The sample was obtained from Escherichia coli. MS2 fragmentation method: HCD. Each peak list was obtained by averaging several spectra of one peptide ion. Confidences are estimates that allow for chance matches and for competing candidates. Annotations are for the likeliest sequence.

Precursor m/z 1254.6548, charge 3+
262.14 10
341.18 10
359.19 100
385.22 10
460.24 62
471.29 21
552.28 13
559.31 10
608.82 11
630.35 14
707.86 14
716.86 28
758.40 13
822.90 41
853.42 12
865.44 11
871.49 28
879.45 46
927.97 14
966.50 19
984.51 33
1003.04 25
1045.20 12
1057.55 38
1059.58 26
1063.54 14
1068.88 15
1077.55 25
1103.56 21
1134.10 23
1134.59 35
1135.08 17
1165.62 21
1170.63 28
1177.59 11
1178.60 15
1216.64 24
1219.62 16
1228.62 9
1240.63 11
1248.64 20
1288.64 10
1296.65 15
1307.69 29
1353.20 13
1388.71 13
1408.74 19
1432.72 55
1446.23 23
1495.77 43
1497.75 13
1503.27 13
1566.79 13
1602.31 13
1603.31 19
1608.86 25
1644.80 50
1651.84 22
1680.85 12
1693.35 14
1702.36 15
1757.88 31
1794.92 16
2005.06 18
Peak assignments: 359.19 (y3); 460.24 (y4); 1432.72 (b12); 1644.80 (b14); 879.45 (b15^2+); 1495.77 (y14); 822.90 (b14^2+); 1057.55 (y10); 1134.59 (b19^2+ isotope); 984.51 (b17^2+); 1757.88 (b15); 1307.69 (y12); 1170.63 (y11); 716.86 (b12^2+); 871.49 (y8); 1059.58 (y19^2+); 1077.55 (b18^2+); 1608.86 (y15); 1003.04 (y18^2+); 1216.64 (b10); 1134.10 (b19^2+); 1446.23 (b25^2+); 1651.84 (b29^2+); 1165.62 (y21^2+); 1103.56 (b9); 1248.64 (precursor-H2O^3+); 1408.74 (y13); 966.50 (b8); 2005.06 (y18); 1135.08 (b19^2+ 2nd isotope); 1794.92 (y16); 1219.62 (b21-NH3^2+); 1296.65 (b22^2+); 1702.36 (b30^2+); 1178.60 (y31^3+); 630.35 (y6); 707.86 (b12-H2O^2+); 927.97 (b16^2+); 1602.31 (b28^2+); 1353.20 (b23^2+); 1388.71 (b24^2+); 1566.79 (b27^2+); 552.28 (b9^2+); 758.40 (y7); 1680.85 (y30-NH3^2+); 853.42 (b7); 608.82 (b10^2+); 1177.59 (b20^2+); 341.18 (y3-H2O); 262.14 (y2); 385.22 (b3); 559.31 (y5)
Peptide call: LDRPQNELHLSEPDLPLWLSTHLADIQAVTPDK (confidence 0.99)
Mods: none | Bond coverage: 25 of 32 | Source protein: Sensor protein RstB (rstB, P18392) | Protein's organism: Escherichia coli